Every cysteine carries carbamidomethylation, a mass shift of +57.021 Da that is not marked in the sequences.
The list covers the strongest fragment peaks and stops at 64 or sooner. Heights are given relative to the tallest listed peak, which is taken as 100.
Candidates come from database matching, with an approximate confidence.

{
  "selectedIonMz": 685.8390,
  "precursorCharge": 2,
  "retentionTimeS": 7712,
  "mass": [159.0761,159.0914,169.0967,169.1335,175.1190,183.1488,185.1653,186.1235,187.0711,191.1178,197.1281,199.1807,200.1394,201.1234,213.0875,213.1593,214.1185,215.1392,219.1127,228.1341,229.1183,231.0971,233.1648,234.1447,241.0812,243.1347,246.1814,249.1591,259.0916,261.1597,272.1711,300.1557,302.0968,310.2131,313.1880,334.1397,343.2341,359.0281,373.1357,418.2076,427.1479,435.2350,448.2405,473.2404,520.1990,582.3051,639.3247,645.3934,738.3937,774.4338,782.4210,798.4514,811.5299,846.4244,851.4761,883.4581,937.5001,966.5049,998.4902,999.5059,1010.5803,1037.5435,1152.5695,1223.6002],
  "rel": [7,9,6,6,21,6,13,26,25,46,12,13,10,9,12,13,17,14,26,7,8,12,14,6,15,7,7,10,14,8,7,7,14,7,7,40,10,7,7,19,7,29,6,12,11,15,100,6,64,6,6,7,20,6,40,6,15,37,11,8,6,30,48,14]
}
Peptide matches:
  FADADLVGFPYR	very high
Mods: none; Elemental formula: C65H91N15O18; Share of listed intensity explained: 62%; Backbone bonds with an ion: 10 of 11; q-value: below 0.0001; Source protein: Proline--tRNA ligase (proS, O66690)
What each peak is:
y5	639.3247
y6	738.3937
y10	1152.5695
a2	191.1178
b3	334.1397
y7	851.4761
y8	966.5049
y9	1037.5435
y3	435.2350
b2	219.1127
internal-AD	187.0711
y1	175.1190
y3-17	418.2076
y4	582.3051
internal-DAD	302.0968
y11	1223.6002
internal-LV	213.1593
internal-LV-28	185.1653
b5	520.1990
internal-DL-28	201.1234
internal-DL	229.1183
internal-ADAD	373.1357
internal-ADL	300.1557
internal-AD-28	159.0761

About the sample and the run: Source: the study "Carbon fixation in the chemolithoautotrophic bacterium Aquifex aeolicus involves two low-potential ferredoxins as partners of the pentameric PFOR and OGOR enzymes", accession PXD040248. Organism of origin: Aquifex aeolicus. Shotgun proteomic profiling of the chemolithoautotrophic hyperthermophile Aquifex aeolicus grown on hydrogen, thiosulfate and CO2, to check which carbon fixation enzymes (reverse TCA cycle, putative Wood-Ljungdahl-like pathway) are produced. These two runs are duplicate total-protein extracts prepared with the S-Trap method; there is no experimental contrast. Sample conditions: strain: VF5; material: cells; medium: SME mineral medium with thiosulfate under H2/CO2; time: late exponential phase; extract: total protein extract (5% SDS), S-Trap digestion. Proteins were proteolysed with trypsin. The measurements used Q Exactive as the mass spectrometer and HCD for fragmentation.